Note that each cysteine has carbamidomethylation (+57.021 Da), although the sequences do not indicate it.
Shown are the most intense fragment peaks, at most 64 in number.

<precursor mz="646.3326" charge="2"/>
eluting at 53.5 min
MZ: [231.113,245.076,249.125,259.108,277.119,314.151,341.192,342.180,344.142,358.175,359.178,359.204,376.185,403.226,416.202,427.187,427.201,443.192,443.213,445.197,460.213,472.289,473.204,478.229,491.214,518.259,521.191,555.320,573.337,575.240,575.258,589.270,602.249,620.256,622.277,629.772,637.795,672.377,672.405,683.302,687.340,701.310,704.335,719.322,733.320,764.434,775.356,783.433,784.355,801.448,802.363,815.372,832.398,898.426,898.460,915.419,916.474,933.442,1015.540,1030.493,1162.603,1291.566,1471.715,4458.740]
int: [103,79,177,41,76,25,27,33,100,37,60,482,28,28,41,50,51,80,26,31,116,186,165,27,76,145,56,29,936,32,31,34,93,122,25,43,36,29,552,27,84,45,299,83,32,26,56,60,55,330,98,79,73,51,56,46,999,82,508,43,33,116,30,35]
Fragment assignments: 359.204 y3 +PSR, 472.289 y4 +I, 573.337 y5 +T, 801.448 y7 +DI, 916.474 y8 +D, 1015.540 y9 +V, 1162.603 y10 +F, 277.119 b2 +EF, 376.185 b3 +V, 491.214 b4 +D, 719.322 b6 +DI, 341.192 y3-H2O, 342.180 y3-NH3, 555.320 y5-H2O, 783.433 y7-H2O, 898.460 y8-H2O, 259.108 b2-H2O, 358.175 b3-H2O, 473.204 b4-H2O, 701.310 b6-H2O, 802.363 b7-H2O, 249.125 a2, 344.142 int. DDI, 443.213 int. VDDI
Ranked matches:
1) EFVDDITIPSR - 0.99
Mods: none
Molecular formula: C57H90N14O20
Mass error: +3.9 ppm
Backbone bonds with an ion: 7 of 10
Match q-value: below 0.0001
Residues whose order the peaks leave open: D5-I6, P9-R11

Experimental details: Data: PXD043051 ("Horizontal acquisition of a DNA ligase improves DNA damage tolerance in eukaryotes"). The sample is from Adineta vaga. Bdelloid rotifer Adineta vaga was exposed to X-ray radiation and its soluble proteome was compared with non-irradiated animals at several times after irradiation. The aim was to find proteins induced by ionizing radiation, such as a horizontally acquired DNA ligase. Experimental condition: material: whole animal soluble protein extract. enzyme=trypsin. The data come from timsTOF Pro.